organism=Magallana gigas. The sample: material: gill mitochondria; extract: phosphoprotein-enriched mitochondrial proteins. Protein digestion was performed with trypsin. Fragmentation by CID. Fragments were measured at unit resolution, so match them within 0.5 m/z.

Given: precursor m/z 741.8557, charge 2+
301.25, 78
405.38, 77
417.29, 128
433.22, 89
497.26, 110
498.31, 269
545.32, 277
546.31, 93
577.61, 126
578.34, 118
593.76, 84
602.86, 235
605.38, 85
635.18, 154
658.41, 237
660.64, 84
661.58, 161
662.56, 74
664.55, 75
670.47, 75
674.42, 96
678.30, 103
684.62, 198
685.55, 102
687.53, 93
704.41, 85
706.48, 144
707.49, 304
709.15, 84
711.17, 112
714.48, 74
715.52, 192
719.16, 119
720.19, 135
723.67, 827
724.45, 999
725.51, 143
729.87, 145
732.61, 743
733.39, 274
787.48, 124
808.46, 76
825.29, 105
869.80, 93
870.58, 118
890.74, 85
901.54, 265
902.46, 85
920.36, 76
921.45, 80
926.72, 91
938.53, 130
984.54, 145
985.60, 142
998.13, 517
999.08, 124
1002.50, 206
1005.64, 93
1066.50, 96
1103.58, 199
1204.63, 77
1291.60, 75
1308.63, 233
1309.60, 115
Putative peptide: DYTTTNELQEIR (confidence 0.99)
Modifications: none
Calculated mass: 1481.6998 Da
Error: -2.0 ppm
Cleavages seen: 10 of 11
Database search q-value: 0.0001
Observed mass: 1481.697 Da
Peaks accounted for:
mz,ion
417.29,y3
545.32,y4
546.31,y4 13C
602.86,y10++
658.41,y5
678.30,b6-H2O
684.62,y11++
732.61,parent-H2O++
787.48,y6
808.46,b7-NH3
825.29,b7
901.54,y7
902.46,y7 13C
920.36,b8-H2O
921.45,b8-NH3
938.53,b8
984.54,y8-H2O
1002.50,y8
1066.50,b9
1103.58,y9
1204.63,y10
1291.60,b11-NH3
1308.63,b11
1309.60,b11 13C